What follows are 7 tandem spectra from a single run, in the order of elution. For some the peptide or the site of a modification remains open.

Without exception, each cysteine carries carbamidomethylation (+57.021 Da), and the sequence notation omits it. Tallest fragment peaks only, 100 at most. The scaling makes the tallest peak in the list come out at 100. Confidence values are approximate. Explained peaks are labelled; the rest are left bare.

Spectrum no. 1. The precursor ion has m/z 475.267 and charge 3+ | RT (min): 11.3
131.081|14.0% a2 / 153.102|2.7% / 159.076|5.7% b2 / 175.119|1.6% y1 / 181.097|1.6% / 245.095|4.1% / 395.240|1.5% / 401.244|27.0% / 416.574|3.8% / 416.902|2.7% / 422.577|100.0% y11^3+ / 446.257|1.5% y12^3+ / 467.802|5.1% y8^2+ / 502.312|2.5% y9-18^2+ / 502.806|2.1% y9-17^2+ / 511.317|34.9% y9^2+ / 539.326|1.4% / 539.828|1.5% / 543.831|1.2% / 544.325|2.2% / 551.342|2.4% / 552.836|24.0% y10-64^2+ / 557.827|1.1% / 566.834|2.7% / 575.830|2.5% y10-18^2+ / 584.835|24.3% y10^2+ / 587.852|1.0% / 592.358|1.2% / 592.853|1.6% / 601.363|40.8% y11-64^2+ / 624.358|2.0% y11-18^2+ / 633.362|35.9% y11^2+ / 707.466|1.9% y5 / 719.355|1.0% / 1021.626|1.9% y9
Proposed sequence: SAPM[Oxidation]SGGIK[Trimethyl]KPHR
Probability correct: 0.45
Also possible: SAPM[Oxidation]SGGIKK[Trimethyl]PHR - 0.45

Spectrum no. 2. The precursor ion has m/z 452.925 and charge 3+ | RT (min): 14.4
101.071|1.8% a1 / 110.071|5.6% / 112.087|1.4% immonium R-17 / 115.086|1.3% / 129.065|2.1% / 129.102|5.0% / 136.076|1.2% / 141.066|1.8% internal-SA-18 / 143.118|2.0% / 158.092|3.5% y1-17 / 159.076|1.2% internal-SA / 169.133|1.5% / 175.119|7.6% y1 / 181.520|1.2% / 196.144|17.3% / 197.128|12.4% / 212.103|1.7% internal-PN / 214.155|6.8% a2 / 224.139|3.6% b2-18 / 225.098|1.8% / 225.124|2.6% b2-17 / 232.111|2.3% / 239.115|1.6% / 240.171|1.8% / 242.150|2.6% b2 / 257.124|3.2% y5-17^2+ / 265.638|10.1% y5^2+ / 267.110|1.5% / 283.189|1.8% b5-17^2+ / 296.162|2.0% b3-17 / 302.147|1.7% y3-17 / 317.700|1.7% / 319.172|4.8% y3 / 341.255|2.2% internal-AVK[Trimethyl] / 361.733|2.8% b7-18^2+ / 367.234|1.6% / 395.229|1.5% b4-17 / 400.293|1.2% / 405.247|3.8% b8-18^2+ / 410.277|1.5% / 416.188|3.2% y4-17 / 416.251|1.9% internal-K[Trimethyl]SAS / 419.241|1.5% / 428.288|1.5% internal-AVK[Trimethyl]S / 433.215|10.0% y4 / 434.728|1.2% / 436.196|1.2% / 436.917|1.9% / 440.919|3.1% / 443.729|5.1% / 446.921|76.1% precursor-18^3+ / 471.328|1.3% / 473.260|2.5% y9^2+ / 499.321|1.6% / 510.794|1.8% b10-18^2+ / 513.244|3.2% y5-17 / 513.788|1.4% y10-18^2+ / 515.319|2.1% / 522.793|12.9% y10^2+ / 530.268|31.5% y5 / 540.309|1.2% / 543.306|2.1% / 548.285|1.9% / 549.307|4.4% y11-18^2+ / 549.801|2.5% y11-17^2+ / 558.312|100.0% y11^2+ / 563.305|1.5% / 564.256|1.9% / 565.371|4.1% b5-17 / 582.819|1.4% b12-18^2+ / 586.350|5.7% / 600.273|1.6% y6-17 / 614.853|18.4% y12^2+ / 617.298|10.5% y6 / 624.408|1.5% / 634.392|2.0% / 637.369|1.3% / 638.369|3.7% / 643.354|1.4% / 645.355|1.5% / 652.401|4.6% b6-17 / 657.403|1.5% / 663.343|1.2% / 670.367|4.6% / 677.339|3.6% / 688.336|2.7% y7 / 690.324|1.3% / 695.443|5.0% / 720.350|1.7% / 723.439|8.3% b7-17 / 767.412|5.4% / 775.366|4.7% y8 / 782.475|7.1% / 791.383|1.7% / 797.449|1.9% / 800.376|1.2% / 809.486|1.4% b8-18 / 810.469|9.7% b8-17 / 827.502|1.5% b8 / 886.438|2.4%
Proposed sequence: QLAVK[Trimethyl]SASPNSGR
Probability correct: 0.90
Also possible: none

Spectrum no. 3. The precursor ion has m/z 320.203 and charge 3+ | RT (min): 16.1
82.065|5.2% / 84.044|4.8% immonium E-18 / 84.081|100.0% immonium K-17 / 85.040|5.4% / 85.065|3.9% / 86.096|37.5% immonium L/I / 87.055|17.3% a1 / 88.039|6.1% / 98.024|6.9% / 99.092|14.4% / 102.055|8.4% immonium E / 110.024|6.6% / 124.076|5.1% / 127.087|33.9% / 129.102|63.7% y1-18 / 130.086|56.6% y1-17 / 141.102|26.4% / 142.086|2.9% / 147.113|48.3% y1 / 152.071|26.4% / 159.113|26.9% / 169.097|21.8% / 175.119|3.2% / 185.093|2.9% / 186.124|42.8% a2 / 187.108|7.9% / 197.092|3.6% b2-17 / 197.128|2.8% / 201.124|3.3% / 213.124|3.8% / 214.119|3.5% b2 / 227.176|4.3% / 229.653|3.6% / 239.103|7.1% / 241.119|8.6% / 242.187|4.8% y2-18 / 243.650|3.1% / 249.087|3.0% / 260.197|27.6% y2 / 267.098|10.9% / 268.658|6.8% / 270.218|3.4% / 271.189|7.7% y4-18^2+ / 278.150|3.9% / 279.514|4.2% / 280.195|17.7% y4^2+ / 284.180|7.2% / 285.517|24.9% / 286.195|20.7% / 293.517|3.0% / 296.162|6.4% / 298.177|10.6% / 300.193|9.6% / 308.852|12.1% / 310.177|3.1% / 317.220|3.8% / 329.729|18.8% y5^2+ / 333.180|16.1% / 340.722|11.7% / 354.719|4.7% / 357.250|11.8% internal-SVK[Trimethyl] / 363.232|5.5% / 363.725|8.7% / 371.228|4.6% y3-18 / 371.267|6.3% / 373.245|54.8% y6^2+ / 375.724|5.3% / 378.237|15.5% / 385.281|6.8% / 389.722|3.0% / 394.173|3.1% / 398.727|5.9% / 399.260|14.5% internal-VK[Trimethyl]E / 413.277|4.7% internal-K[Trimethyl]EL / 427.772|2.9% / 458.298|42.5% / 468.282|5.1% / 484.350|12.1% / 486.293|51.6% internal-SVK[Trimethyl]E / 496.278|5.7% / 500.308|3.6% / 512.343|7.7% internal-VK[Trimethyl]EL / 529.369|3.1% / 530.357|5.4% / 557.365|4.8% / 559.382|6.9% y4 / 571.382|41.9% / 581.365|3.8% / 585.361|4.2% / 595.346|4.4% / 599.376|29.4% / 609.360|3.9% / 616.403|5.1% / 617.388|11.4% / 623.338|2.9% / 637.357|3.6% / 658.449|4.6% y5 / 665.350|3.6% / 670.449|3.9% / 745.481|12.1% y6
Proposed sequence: NVSVK[Trimethyl]ELK
Probability correct: 0.85
Also possible: none

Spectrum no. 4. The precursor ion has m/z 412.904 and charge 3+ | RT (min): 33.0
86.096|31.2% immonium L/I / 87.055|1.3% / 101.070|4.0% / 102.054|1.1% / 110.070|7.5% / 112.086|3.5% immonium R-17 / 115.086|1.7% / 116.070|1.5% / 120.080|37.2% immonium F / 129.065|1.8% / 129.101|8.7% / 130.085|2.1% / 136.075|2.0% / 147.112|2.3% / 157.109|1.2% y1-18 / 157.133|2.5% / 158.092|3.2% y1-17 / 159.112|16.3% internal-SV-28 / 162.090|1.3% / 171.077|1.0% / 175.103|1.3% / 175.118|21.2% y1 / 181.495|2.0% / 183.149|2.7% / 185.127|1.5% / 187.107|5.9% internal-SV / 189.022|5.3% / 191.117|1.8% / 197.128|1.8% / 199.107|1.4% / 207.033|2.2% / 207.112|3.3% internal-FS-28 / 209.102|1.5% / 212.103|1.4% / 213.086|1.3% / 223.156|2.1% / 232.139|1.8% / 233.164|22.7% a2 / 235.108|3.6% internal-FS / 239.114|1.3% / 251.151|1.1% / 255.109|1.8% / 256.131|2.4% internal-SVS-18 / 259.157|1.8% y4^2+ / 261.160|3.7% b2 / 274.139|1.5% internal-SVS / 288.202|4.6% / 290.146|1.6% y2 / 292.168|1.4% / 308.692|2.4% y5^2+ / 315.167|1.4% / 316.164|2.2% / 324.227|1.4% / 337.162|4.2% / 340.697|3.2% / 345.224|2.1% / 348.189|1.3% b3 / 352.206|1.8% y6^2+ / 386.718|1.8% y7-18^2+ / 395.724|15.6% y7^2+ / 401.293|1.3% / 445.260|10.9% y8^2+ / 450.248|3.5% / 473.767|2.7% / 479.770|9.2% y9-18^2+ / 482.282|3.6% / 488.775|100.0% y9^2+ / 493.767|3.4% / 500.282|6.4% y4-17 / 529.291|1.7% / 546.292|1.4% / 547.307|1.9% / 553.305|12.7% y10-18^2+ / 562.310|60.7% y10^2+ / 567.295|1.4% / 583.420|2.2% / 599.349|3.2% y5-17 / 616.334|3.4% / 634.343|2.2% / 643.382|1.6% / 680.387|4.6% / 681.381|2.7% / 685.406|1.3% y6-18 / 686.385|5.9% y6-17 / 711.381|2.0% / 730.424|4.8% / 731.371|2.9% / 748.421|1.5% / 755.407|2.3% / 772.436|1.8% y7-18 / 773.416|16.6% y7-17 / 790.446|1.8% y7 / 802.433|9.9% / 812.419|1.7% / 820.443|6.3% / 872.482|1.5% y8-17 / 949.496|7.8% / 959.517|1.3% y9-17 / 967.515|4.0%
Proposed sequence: IFSVSSVGK[Trimethyl]DR
Probability correct: 0.85
Also possible: none

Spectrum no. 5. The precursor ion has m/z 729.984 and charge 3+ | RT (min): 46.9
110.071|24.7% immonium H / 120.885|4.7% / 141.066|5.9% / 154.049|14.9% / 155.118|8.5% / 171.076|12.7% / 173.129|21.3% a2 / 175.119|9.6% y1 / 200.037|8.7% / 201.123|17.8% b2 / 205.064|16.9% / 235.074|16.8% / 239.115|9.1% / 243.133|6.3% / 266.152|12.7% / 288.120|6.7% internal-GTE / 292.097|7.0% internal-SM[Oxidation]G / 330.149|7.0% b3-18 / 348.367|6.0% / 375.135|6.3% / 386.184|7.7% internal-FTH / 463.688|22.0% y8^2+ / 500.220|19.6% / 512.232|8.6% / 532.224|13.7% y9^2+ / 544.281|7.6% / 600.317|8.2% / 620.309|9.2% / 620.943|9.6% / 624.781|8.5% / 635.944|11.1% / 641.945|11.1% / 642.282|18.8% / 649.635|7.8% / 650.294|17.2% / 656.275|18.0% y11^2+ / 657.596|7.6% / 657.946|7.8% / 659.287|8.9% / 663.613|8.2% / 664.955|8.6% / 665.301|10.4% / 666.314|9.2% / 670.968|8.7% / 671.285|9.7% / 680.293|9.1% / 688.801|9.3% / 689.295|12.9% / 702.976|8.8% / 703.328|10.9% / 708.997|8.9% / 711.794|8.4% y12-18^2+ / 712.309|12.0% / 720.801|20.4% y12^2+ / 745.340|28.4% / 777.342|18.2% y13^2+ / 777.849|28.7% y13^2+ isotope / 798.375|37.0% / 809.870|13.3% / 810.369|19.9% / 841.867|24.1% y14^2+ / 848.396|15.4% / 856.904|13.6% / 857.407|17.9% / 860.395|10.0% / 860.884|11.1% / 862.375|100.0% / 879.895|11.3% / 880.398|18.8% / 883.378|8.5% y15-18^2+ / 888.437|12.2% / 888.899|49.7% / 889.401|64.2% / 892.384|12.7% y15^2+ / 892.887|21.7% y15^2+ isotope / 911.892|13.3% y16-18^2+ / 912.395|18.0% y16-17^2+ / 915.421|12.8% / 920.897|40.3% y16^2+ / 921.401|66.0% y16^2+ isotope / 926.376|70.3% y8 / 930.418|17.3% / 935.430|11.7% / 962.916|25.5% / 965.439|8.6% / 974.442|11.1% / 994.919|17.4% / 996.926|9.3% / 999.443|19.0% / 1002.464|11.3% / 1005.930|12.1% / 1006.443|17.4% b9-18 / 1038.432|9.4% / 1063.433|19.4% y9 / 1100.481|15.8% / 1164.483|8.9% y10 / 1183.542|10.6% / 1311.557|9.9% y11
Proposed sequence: LSM[Oxidation]GTELEFTHPDM[Dioxidation]SSAMR
Probability correct: 0.60
Also possible: LSM[Oxidation]GTELEFTHPDMSSAM[Dioxidation]R - 0.25

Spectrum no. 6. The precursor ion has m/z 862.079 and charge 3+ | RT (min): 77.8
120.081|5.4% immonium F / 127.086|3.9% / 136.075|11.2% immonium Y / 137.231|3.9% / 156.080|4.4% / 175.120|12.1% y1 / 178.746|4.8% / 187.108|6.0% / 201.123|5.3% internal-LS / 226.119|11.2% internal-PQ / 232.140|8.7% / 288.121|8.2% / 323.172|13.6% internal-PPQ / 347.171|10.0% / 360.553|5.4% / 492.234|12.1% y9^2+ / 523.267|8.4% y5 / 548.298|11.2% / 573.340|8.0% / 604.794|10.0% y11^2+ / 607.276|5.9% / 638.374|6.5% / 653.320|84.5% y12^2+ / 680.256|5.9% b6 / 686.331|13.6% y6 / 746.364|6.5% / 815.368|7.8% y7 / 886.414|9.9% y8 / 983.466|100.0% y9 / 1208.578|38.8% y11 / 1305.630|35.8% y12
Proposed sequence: YSGENELSLANTPPQPAEYGGFSR
Probability correct: 0.90
Also possible: none

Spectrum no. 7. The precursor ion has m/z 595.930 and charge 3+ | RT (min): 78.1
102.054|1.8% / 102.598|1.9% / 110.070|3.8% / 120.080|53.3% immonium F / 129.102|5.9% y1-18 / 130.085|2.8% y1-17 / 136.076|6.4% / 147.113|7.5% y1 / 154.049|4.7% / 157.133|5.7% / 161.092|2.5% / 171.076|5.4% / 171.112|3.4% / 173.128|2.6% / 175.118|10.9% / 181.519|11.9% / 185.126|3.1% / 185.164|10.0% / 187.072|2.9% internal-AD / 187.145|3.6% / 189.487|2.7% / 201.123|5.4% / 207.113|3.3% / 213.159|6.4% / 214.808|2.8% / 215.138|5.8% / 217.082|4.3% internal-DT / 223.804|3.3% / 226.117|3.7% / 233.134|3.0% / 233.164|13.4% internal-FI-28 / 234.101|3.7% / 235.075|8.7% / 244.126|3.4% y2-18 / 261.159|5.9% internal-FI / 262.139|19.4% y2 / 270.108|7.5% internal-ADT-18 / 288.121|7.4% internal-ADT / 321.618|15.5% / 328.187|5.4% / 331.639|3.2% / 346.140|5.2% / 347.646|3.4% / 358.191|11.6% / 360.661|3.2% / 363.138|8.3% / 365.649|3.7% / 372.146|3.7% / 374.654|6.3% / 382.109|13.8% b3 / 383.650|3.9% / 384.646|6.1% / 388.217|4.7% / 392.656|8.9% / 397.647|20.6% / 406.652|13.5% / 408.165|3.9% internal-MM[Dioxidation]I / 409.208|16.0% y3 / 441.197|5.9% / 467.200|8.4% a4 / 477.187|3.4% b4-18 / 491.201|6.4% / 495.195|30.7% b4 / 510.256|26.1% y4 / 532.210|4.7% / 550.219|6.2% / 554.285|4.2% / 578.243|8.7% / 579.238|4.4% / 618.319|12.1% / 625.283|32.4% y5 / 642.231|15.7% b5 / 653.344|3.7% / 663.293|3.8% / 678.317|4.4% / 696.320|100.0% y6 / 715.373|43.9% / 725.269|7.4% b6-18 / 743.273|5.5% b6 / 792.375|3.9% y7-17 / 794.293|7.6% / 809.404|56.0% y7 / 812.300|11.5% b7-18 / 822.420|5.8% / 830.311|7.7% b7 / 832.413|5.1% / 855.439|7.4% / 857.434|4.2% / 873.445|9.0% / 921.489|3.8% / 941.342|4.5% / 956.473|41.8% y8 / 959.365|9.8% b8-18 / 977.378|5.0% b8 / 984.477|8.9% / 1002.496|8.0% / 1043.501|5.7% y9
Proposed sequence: SMM[Dioxidation]IM[Oxidation]TSFIADTFDK
Probability correct: 0.65
Also possible: SM[Dioxidation]MIM[Oxidation]TSFIADTFDK - 0.25

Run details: Sample origin: Toxoplasma gondii ME49. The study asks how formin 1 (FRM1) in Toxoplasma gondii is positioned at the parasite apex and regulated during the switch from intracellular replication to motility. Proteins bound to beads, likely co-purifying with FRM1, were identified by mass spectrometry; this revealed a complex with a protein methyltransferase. Recorded for this sample: strain: ME49; extract: in-gel tryptic digest. Protease used: trypsin. Measurements were performed with Orbitrap Eclipse as the instrument.